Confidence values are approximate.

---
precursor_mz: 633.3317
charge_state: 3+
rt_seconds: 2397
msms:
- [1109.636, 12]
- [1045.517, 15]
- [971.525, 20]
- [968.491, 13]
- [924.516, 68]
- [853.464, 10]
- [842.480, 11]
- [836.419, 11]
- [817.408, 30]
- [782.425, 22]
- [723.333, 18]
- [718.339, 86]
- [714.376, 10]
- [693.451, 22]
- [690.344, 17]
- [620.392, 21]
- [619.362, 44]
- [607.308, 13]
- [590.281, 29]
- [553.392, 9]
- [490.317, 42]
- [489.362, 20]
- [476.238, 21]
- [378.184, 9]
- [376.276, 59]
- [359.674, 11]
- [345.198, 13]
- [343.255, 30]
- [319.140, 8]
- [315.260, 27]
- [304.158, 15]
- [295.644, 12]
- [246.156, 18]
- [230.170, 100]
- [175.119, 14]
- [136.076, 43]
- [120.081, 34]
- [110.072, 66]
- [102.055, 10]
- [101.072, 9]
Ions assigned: Q immonium (101.072), E immonium (102.055), Y immonium (136.076), whole tag (230.170), b1 (345.198), y1 (376.276), b2 (476.238), y2 (490.317), b3 (590.281), y3 (619.362), a4 (690.344), b4 (718.339), y4 (782.425), b5 (817.408), y5 (853.464), y6 (968.491), b7 (1045.517)
Peptide matches: {"[TMT6plex]-DMNQVLDAYENK[TMT6plex]": 0.99}
PTMs: a TMT 6/10/11-plex tag on the N-terminus and a TMT 6/10/11-plex tag on K12; Formula: C76[13C]8H134N18[15N]2O27S; Mass error: +4.0 ppm; Cleavages seen: 11 of 11; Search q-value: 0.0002; Residues whose order the peaks leave open: none

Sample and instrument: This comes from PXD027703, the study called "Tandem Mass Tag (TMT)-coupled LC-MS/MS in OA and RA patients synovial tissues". The sample was obtained from Homo sapiens. Sample details: run type: fraction series; material: synovial tissue; mixed groups: rheumatoid arthritis pools and osteoarthritis pools; extract: high pH reversed-phase peptide fraction. The digestion used trypsin. Recorded with HCD fragmentation (instrument: Q Exactive).